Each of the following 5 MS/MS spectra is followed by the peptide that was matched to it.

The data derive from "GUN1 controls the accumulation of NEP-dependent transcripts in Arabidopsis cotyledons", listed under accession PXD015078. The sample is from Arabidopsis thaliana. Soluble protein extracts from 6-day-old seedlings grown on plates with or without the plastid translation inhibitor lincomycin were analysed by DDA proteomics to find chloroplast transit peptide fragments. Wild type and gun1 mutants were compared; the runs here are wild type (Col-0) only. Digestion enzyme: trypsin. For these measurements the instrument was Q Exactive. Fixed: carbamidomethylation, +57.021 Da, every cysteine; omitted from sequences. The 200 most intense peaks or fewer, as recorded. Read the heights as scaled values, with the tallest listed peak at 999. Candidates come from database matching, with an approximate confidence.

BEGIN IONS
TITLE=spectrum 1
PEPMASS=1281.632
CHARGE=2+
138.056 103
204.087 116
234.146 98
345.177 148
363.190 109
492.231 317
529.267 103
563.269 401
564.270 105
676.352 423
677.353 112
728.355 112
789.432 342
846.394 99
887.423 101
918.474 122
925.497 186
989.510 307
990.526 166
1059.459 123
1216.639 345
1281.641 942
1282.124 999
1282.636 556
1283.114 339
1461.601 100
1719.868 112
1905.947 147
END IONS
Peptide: DKDGLQADTDSSINIAEILAEESK
Assignment confidence: 0.99
Formula: C106H176N28O45
Fragment ions:
234.15 → y2
345.18 → y3-H2O
363.19 → y3
492.23 → y4
529.27 → b5
563.27 → y5
564.27 → y5 isotope
676.35 → y6
677.35 → y6 isotope
728.36 → b7
789.43 → y7
887.42 → b17 2+
918.47 → y8
989.51 → y9
1059.46 → b10
1216.64 → y11
1719.87 → y16
1905.95 → y18

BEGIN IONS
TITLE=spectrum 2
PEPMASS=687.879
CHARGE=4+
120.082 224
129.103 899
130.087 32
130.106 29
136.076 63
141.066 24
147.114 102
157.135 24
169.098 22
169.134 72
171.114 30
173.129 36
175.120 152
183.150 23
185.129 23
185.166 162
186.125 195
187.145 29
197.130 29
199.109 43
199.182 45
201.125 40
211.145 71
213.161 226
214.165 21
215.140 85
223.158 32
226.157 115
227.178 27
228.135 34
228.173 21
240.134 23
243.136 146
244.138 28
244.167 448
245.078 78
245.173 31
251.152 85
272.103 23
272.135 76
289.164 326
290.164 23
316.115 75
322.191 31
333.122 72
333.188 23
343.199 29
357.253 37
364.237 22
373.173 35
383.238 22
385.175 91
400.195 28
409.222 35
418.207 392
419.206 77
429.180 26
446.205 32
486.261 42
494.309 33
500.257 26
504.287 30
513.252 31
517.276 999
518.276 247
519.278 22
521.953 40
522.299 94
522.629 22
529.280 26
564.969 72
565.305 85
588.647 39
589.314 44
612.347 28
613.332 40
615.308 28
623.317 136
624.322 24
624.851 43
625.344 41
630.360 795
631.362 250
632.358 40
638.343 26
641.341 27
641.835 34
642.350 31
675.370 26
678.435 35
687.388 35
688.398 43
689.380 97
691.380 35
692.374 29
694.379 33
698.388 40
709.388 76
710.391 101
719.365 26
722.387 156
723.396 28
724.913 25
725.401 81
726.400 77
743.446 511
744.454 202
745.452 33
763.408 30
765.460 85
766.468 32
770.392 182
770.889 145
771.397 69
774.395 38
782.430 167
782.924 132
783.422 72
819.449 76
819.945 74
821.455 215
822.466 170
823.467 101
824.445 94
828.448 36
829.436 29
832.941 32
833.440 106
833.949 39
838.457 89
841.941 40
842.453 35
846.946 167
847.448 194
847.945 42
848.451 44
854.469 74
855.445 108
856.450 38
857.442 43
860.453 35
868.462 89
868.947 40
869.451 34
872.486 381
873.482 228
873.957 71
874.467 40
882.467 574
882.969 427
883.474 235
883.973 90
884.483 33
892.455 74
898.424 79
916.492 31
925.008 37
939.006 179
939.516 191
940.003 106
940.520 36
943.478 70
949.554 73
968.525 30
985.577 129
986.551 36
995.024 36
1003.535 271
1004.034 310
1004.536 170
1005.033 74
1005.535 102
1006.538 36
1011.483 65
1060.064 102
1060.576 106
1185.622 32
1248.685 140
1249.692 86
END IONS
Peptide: KEDLHVVKPTTTVDEALELLVENR
Assignment confidence: 0.99
Formula: C120H202N32O41
Fragment ions:
157.14 → internal-AL-CO
171.11 → internal-PT-CO
173.13 → internal-TV-CO
175.12 → y1
185.13 → internal-AL
185.17 → internal-LV-CO
199.11 → internal-PT
199.18 → internal-LL-CO
201.13 → internal-TV
213.16 → internal-LV
214.17 → internal-LV isotope
215.14 → internal-LE-CO
223.16 → internal-LH-CO
226.16 → internal-KP
227.18 → internal-LL
228.17 → internal-VK
240.13 → b2-H2O
243.14 → internal-LE
244.14 → internal-LE isotope
245.08 → internal-ED
251.15 → internal-LH
272.14 → y2-NH3
289.16 → y2
316.12 → internal-DEA
373.17 → b3
400.20 → y3-H2O
418.21 → y3
486.26 → b4
517.28 → y4
518.28 → y4 isotope
519.28 → y4 2nd isotope
521.95 → b14 3+
564.97 → b15 3+
565.31 → b15 3+ isotope
588.65 → b16 3+
612.35 → y5-H2O
613.33 → y5-NH3
623.32 → b5
624.32 → b5 isotope
624.85 → b11 2+
630.36 → y5
631.36 → y5 isotope
641.84 → y11-H2O 2+
675.37 → b12 2+
691.38 → y12-H2O 2+
722.39 → b6
723.40 → b6 isotope
724.91 → b13 2+
743.45 → y6
744.45 → y6 isotope
745.45 → y6 2nd isotope
782.43 → b14 2+
821.46 → b7
846.95 → b15 2+
847.45 → b15 2+ isotope
847.95 → b15 2+ 2nd isotope
848.45 → b15 2+ 3rd isotope
854.47 → y7-H2O
872.49 → y7
873.48 → y7 isotope
873.96 → b16-NH3 2+
882.47 → b16 2+
882.97 → b16 2+ isotope
883.47 → b16 2+ 2nd isotope
883.97 → b16 2+ 3rd isotope
939.01 → b17 2+
939.52 → b17 2+ isotope
949.55 → b8
985.58 → y8
995.02 → b18-NH3 2+
1003.54 → b18 2+
1004.03 → b18 2+ isotope
1004.54 → b18 2+ 2nd isotope
1005.03 → b18 2+ 3rd isotope
1060.06 → b19 2+
1248.69 → b11
1249.69 → b11 isotope

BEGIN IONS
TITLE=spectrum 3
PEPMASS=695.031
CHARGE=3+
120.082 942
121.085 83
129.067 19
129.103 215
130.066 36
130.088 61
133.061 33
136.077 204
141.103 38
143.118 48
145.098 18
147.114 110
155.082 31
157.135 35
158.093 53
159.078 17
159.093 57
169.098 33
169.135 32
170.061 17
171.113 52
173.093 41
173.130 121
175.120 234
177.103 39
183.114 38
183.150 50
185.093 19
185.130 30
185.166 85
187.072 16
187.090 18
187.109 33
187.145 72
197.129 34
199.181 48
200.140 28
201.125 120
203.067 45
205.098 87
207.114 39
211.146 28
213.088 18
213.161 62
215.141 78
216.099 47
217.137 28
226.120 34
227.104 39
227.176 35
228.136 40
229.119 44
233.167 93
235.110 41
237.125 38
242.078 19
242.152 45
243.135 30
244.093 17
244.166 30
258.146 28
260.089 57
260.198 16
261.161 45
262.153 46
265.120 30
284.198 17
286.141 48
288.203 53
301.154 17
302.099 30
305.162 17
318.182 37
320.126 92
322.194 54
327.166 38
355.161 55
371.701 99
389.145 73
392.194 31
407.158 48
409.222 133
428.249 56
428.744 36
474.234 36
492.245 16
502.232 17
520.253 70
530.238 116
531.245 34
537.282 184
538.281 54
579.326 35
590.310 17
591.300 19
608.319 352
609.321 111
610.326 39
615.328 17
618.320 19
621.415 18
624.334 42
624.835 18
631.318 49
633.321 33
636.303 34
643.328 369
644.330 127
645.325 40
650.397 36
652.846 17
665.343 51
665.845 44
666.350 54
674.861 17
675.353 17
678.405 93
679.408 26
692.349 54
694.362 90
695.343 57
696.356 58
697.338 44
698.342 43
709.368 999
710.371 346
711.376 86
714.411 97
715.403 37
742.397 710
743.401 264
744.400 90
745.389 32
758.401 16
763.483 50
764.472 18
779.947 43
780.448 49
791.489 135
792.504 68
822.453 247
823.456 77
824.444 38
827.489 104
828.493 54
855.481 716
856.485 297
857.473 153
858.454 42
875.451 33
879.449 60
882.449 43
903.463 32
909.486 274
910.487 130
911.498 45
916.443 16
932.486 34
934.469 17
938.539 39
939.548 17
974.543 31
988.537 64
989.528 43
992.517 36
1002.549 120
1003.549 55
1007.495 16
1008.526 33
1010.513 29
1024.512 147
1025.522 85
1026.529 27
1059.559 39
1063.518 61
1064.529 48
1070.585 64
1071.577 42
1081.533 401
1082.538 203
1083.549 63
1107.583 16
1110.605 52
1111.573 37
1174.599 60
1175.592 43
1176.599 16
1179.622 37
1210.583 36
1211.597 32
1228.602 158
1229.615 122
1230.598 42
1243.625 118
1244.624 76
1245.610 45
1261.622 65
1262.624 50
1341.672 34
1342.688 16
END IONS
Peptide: M[Oxidation]RPEIVLFGDSITAQSFR
Assignment confidence: 0.99
Formula: C92H147N25O28S
Fragment ions:
120.08 → F immonium
121.09 → F immonium isotope
145.10 → internal-TA-CO
155.08 → internal-TA-H2O
158.09 → y1-NH3
173.09 → internal-TA
173.13 → internal-SI-CO
175.12 → y1
177.10 → internal-FG-CO
183.11 → internal-SI-H2O
185.17 → internal-IV-CO
187.15 → internal-IT-CO
197.13 → internal-IT-H2O
201.13 → internal-SI
203.07 → internal-DS
205.10 → internal-FG
207.11 → internal-SF-CO
213.16 → internal-IV
215.14 → internal-IT
216.10 → internal-QS
227.10 → internal-PE
233.17 → internal-LF-CO
235.11 → internal-SF
242.08 → internal-GDS-H2O
243.14 → internal-EI
260.09 → internal-GDS
261.16 → internal-LF
301.15 → internal-TAQ
305.16 → y2-NH3
318.18 → internal-LFG
320.13 → internal-FGD
371.70 → b6 2+
392.19 → y3-NH3
407.16 → internal-FGDS
409.22 → y3
428.25 → b7 2+
520.25 → y4-NH3
530.24 → b4
531.25 → b4 isotope
537.28 → y4
538.28 → y4 isotope
579.33 → b5-CH4SO
590.31 → y5-H2O
608.32 → y5
609.32 → y5 isotope
610.33 → y5 2nd isotope
615.33 → a5
631.32 → b11 2+
643.33 → b5
644.33 → b5 isotope
709.37 → y6
710.37 → y6 isotope
711.38 → y6 2nd isotope
742.40 → b6
743.40 → b6 isotope
744.40 → b6 2nd isotope
822.45 → y7
823.46 → y7 isotope
827.49 → a7
828.49 → a7 isotope
855.48 → b7
856.49 → b7 isotope
909.49 → y8
910.49 → y8 isotope
911.50 → y8 2nd isotope
1002.55 → b8
1003.55 → b8 isotope
1024.51 → y9
1025.52 → y9 isotope
1026.53 → y9 2nd isotope
1063.52 → y10-H2O
1064.53 → y10-H2O isotope
1081.53 → y10
1082.54 → y10 isotope
1083.55 → y10 2nd isotope
1110.61 → b10-CH4SO
1174.60 → b10
1175.59 → b10 isotope
1176.60 → b10 2nd isotope
1210.58 → y11-H2O
1211.60 → y11-H2O isotope
1228.60 → y11
1229.62 → y11 isotope
1243.63 → b11-H2O
1244.62 → b11-H2O isotope
1261.62 → b11
1262.62 → b11 isotope

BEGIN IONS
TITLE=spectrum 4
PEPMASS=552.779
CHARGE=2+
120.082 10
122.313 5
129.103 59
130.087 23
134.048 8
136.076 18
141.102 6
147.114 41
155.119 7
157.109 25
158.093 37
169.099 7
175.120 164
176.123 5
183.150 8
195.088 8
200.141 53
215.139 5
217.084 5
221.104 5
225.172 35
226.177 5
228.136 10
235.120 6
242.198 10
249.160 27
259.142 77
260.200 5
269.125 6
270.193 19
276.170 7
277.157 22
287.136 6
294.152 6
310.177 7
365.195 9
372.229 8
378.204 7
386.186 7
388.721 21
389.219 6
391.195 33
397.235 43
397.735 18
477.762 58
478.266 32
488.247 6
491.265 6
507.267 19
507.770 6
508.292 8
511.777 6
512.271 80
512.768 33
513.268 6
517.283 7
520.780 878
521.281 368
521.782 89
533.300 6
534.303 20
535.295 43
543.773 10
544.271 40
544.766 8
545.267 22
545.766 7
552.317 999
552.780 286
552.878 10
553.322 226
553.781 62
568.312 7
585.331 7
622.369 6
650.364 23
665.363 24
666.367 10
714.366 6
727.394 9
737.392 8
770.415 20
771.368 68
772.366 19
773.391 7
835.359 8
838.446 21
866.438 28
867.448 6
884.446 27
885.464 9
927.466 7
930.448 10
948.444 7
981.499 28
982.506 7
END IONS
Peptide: RLPAM[Oxidation]ESER
Assignment confidence: 0.90
Formula: C44H77N15O16S | Protein's organism: Arabidopsis thaliana
Fragment ions:
157.11 → y1-H2O
158.09 → y1-NH3
175.12 → y1
176.12 → y1 isotope
242.20 → a2
270.19 → b2
287.14 → y2-NH3
391.20 → y3
520.78 → precursor-CH4SO 2+
521.28 → precursor-CH4SO 2+ isotope
521.78 → precursor-CH4SO 2+ 2nd isotope
543.77 → precursor-H2O 2+
544.27 → precursor-NH3 2+
552.78 → precursor 2+
650.36 → b6-CH4SO
714.37 → b6
737.39 → b7-CH4SO
771.37 → y7-CH4SO
772.37 → y7-CH4SO isotope
835.36 → y7
866.44 → b8-CH4SO
867.45 → b8-CH4SO isotope
884.45 → y8-CH4SO
930.45 → b8
948.44 → y8

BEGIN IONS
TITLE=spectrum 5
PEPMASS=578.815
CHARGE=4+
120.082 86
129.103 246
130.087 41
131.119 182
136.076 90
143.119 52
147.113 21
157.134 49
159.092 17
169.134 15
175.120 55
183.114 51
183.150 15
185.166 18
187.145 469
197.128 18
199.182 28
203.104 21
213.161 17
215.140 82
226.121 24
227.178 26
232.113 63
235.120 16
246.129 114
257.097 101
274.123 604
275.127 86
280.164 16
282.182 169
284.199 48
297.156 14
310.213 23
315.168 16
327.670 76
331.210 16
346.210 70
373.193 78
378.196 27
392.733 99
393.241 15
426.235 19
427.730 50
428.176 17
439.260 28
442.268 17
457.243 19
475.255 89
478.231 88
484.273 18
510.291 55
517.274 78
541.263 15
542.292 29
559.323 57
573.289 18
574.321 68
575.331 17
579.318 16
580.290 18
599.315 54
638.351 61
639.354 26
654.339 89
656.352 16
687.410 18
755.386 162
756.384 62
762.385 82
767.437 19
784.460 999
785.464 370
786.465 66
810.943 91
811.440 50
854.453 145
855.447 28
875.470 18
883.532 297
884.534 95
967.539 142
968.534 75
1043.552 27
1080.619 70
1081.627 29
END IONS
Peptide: TLADKYPSENLLLVTHGEGVR
Assignment confidence: 0.99
Formula: C102H166N28O33
Fragment ions:
136.08 → Y immonium
175.12 → y1
187.15 → a2
197.13 → b2-H2O
215.14 → b2
315.17 → internal-ADK
327.67 → y6 2+
331.21 → y3
378.20 → y7 2+
427.73 → y8 2+
478.23 → internal-ADKY
484.27 → y9 2+
517.27 → y5
541.26 → internal-PSENL
654.34 → y6
755.39 → y7
756.38 → y7 isotope
810.94 → y15 2+
811.44 → y15 2+ isotope
854.45 → y8
967.54 → y9
968.53 → y9 isotope
1080.62 → y10
1081.63 → y10 isotope